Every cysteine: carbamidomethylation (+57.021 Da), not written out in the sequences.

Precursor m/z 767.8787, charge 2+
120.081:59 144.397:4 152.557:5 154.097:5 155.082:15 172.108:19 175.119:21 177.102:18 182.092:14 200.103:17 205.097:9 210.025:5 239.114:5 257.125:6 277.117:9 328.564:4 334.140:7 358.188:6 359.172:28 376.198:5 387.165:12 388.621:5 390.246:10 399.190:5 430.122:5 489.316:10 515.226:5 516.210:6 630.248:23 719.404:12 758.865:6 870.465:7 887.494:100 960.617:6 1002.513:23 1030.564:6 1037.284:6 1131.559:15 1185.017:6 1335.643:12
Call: QAGFEDPATEVSKR - firm
Precursor mass error: +0.3 ppm
Intensity explained: 80%
Bonds covered: 9 of 13
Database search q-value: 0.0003
Protein's organism: Chlamydomonas reinhardtii
Observed mass: 1533.743 Da
Stretches of unproven order: Q1-A2, P7-A8, T9-E10, S12-K13
Identified fragments:
120.081 59 immonium F
144.397 4 ?
152.557 5 ?
154.097 5 ?
155.082 15 ?
172.108 19 a2
175.119 21 y1
177.102 18 internal GF-CO
182.092 14 b2-H2O
200.103 17 b2
205.097 9 internal GF
210.025 5 ?
239.114 5 b3-H2O
257.125 6 b3
277.117 9 internal FE
328.564 4 ?
334.140 7 internal GFE
358.188 6 ?
359.172 28 ?
376.198 5 ?
387.165 12 b4-NH3
388.621 5 ?
390.246 10 y3
399.190 5 internal PATE
430.122 5 ?
489.316 10 y4
515.226 5 b5-H2O
516.210 6 b5-NH3
630.248 23 b6-H2O
719.404 12 y6
758.865 6 p-H2O^2
870.465 7 y8-NH3
887.494 100 y8
960.617 6 ?
1002.513 23 y9
1030.564 6 ?
1037.284 6 ?
1131.559 15 y10
1185.017 6 ?
1335.643 12 y12

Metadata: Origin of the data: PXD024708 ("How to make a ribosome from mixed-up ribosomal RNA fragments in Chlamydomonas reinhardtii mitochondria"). Taxon: Chlamydomonas reinhardtii. Digested with trypsin. Mass spectrometer used: Q Exactive.